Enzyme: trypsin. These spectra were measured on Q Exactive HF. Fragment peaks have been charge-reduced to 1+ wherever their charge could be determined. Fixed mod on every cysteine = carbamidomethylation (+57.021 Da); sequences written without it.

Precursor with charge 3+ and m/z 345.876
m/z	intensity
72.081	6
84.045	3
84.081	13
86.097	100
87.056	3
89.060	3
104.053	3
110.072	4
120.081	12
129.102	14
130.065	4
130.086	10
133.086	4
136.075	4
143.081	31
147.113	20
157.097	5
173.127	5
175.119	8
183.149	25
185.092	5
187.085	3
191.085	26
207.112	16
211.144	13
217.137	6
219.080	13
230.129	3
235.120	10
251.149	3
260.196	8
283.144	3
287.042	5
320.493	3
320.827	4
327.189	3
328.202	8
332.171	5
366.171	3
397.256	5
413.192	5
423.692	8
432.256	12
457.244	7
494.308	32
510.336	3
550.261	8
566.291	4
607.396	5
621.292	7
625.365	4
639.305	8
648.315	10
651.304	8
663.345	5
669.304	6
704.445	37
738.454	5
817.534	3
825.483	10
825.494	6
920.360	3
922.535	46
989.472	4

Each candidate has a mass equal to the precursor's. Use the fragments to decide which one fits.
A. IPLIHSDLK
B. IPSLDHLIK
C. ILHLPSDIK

(B)

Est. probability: 0.90
Matched peaks: 84.08 = imm(K-NH3), 86.10 = imm(L/I), 110.07 = imm(H), 129.10 = y1-H2O, 130.09 = y1-NH3, 147.11 = y1, 183.15 = a2, 211.14 = b2, 260.20 = y2, 510.34 = y4, 550.26 = internal PSLDH, 625.37 = y5, 663.35 = b6, 738.45 = y6, 825.48 = y7, 922.54 = y8